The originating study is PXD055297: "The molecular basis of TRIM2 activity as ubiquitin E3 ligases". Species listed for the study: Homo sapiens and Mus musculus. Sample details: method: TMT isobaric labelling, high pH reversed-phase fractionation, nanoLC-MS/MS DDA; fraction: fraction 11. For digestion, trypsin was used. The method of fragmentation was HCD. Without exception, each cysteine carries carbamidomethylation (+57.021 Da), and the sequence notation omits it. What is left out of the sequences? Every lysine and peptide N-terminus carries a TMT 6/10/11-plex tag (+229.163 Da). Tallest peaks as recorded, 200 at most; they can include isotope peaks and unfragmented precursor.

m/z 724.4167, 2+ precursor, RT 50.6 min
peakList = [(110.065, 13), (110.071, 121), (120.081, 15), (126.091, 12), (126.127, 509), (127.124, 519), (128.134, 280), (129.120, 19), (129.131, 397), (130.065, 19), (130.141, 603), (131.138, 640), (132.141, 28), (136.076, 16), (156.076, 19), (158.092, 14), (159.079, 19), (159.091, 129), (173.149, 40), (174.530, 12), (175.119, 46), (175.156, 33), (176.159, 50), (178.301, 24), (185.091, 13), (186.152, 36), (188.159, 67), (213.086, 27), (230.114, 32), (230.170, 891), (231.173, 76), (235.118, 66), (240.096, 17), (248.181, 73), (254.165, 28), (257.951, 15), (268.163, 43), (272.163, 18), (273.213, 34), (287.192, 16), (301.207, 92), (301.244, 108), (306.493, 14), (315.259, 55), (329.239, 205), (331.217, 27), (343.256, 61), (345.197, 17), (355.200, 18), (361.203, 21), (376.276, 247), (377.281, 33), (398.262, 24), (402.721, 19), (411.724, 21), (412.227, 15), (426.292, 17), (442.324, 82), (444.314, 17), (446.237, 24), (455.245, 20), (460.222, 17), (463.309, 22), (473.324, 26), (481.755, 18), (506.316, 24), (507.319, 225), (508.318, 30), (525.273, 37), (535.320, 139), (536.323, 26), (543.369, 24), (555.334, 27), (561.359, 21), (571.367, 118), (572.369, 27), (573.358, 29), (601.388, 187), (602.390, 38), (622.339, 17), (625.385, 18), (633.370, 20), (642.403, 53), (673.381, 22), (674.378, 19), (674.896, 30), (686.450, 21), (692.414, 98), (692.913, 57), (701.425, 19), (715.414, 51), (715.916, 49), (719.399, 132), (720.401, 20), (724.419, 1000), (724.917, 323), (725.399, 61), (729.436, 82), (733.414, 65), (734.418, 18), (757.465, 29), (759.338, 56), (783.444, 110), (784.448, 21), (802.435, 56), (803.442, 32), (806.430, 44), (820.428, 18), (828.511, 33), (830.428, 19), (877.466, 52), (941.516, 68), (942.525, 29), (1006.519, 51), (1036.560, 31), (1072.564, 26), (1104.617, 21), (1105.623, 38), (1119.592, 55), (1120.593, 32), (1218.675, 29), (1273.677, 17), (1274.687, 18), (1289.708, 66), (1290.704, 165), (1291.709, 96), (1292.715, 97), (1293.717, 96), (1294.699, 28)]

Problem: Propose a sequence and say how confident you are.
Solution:
  VIEASPDMK: 99%

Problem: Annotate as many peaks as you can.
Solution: tag reporter 126.127, tag reporter 127.124, tag reporter 128.134, tag reporter 129.131, tag reporter 130.141, tag reporter 131.138, tag reporter 13C 132.141, tag ion 230.170, tag ion 13C 231.173, a(1) 301.244, b(1) 329.239, y(1) 376.276, y(1) 13C 377.281, b(2) 442.324, y(2) 507.319, y(2) 13C 508.318, a(3) 543.369, b(3) 571.367, b(3) 13C 572.369, y(3) 622.339, b(4) 642.403, precursor-18^2+ 715.414, precursor-18^2+ 13C 715.916, y(4) 719.399, y(4) 13C 720.401, precursor^2+ 724.419, precursor^2+ 13C 724.917, b(5) 729.436, y(5) 806.430, y(6) 877.466, b(7) 941.516, b(7) 13C 942.525, y(7) 1006.519, b(8) 1072.564, y(8) 1119.592, y(8) 13C 1120.593